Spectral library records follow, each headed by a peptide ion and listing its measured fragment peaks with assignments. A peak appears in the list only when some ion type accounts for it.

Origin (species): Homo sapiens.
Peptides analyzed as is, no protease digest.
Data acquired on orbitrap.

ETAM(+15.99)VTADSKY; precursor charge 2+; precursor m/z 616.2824
[136.08,300] = imm(Y);
[173.09,145] = internal TA;
[182.08,196] = y1;
[198.12,157] = internal SK-H2O;
[201.12,143] = internal VT;
[203.10,174] = a2;
[213.09,381] = b2-H2O;
[216.13,815] = internal SK;
[219.08,379] = internal AM(+15.99);
[231.10,134] = b2;
[284.12,331] = b3-H2O;
[310.18,296] = y2;
[375.15,189] = internal TADS;
[397.21,602] = y3;
[431.16,978] = b4-H2O;
[512.23,272] = y4;
[583.27,466] = y5;
[684.32,999] = y6;
[783.39,668] = y7;
[930.43,232] = y8;
[937.46,164] = y9-CH4SO;
[1001.46,139] = y9;
[1231.56,133] = p
Match confidence: firm, 99%

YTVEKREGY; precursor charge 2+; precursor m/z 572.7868
[84.08,31] = imm(K-NH3);
[136.08,590] = imm(Y);
[173.13,164] = internal TV-CO;
[182.08,38] = y1;
[183.11,21] = internal TV-H2O;
[201.12,94] = internal TV;
[229.12,34] = internal VE;
[237.12,434] = a2;
[239.10,12] = y2;
[247.11,224] = b2-H2O;
[265.12,243] = b2;
[346.18,111] = b3-H2O;
[391.20,17] = y6^2;
[524.25,125] = y4;
[652.34,454] = y5;
[763.37,20] = y6-H2O;
[781.38,699] = y6;
[863.43,19] = y7-NH3;
[880.45,999] = y7;
[963.49,80] = b8;
[981.50,486] = y8;
[1144.57,432] = p
Match confidence: firm, 99%

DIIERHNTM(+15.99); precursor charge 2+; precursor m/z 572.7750
[84.05,37] = imm(E-H2O);
[86.10,517] = imm(L/I);
[87.06,33] = imm(N);
[102.06,40] = imm(E);
[110.07,122] = imm(H);
[112.09,34] = imm(R-NH3);
[166.05,164] = y1;
[201.12,999] = a2;
[229.12,352] = b2;
[267.10,172] = y2;
[364.12,51] = y3-NH3;
[439.73,36] = b7^2;
[518.20,43] = y4;
[610.31,57] = b5-NH3;
[627.34,90] = b5;
[739.34,104] = y6-CH4SO;
[764.40,75] = b6;
[803.34,233] = y6;
[852.43,254] = y7-CH4SO;
[916.43,245] = y7
Match confidence: firm, 99%

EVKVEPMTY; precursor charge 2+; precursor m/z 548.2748
[84.04,93] = imm(E-H2O);
[84.08,203] = imm(K-NH3);
[102.06,208] = a1;
[104.05,145] = imm(M);
[136.08,613] = imm(Y);
[182.08,999] = y1;
[201.12,205] = a2;
[265.12,141] = y2-H2O;
[283.13,575] = y2;
[308.16,115] = internal VEP-H2O;
[326.17,191] = internal VEP;
[330.15,164] = internal PMT;
[357.21,118] = b3;
[438.27,189] = b4-H2O;
[456.28,102] = b4;
[493.21,168] = y4-H2O;
[567.31,268] = b5-H2O;
[795.41,113] = b7-H2O;
[813.42,78] = b7
Match confidence: firm, 99%